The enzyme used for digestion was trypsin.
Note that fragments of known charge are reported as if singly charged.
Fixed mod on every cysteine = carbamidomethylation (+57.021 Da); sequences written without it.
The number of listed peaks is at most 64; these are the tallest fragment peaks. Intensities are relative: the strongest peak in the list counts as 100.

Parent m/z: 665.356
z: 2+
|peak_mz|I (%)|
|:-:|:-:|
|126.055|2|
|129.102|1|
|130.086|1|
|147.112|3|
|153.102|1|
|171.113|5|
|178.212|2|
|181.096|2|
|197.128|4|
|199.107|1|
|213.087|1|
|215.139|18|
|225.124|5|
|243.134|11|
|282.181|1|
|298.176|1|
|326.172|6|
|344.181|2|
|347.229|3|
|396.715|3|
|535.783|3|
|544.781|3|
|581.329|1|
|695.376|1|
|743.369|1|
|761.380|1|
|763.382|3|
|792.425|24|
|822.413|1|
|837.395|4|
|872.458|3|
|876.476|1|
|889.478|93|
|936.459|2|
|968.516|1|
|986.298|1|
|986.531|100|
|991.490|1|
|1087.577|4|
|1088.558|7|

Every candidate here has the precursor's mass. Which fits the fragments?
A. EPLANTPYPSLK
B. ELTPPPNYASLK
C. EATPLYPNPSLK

The answer is B.

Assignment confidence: confident
Peak annotations: {"y1+": 147.112, "y3+": 347.229, "y5+": 581.329, "y6+": 695.376, "y7+": 792.425, "y7++": 396.715, "y8+": 889.478, "y9+": 986.531, "y10+": 1087.577, "b2+": 243.134, "b3+": 344.181, "y1-H2O+": 129.102, "y1-NH3+": 130.086, "y8-NH3+": 872.458, "y9-H2O+": 968.516, "y10-NH3++": 535.783, "b2-H2O+": 225.124, "b3-H2O+": 326.172, "a2+": 215.139, "internal TP-CO": 171.113, "internal TP-H2O": 181.096, "internal TP": 199.107}